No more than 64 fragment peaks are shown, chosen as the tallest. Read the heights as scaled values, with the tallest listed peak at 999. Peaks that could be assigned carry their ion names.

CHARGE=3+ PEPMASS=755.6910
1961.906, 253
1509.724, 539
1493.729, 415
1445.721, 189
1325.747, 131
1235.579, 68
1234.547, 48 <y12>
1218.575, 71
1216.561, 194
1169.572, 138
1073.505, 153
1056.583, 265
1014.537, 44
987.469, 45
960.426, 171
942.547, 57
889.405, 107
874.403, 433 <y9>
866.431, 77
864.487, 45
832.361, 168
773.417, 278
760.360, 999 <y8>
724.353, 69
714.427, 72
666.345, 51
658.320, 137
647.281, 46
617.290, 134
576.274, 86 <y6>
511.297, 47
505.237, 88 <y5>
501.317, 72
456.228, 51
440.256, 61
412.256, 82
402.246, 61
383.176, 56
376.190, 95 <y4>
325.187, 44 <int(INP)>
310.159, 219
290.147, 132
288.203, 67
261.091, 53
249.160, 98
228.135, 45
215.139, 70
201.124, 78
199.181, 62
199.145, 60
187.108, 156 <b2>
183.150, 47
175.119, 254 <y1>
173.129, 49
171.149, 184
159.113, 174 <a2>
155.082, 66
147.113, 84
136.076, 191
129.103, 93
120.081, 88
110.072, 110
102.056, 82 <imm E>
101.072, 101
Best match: SVLTATELSEC(cam)SINPSAEGSGR
Match probability: 90%
Modified residues: carbamidomethylation on C11
Molecular formula: C91H153N27O38S
Precursor mass error: -3.5 ppm
Matched intensity: 28%
Bonds covered: 8 of 21
Neutral mass: 2264.051 Da

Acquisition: Derived from Trypanosoma brucei. The study asks which proteins lie close to the flagellar tip protein CARP3, which is needed for social motility and tsetse fly salivary gland colonization in Trypanosoma brucei. The sample: material: cells; time: bloodstream form. Enzymatic digestion was performed using trypsin. The peptides were measured on Q Exactive. The software merged each recognised isotope cluster into one peak at charge 1.